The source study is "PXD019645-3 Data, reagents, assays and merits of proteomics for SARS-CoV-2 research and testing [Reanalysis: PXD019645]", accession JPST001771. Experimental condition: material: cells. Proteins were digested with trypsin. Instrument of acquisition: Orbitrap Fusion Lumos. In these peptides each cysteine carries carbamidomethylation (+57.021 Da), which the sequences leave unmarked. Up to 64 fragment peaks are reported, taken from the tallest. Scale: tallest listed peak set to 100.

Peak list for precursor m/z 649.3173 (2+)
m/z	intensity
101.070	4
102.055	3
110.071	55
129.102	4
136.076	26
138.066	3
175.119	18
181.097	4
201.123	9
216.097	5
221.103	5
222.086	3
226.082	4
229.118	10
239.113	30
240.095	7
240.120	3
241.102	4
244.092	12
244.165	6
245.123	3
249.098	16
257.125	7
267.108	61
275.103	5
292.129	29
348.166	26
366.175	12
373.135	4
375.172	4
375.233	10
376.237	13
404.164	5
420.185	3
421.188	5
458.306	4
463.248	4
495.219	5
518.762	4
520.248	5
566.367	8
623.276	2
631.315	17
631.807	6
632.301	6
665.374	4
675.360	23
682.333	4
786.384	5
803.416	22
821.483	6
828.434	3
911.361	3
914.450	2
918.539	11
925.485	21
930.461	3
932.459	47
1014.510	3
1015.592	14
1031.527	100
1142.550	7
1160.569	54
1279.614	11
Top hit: HEVEQGCAVLR
ID confidence: 0.99
Chemical formula: C53H88N18O18S
Calculated monoisotopic mass: 1296.6245 Da
Error: -3.4 ppm
Matched intensity: 64%
Bond coverage: 8 of 10
Matched peaks:
101.070 immonium Q
102.055 immonium E
110.071 immonium H
175.119 y1
201.123 int(EV-CO)
229.118 int(EV)
239.113 a2
249.098 b2-H2O
267.108 b2
348.166 b3-H2O
366.175 b3
458.306 y4
495.219 b4
623.276 b5
675.360 y6
786.384 y7-NH3
803.416 y7
911.361 b8
914.450 y8-H2O
932.459 y8
1014.510 y9-NH3
1031.527 y9
1142.550 y10-H2O
1160.569 y10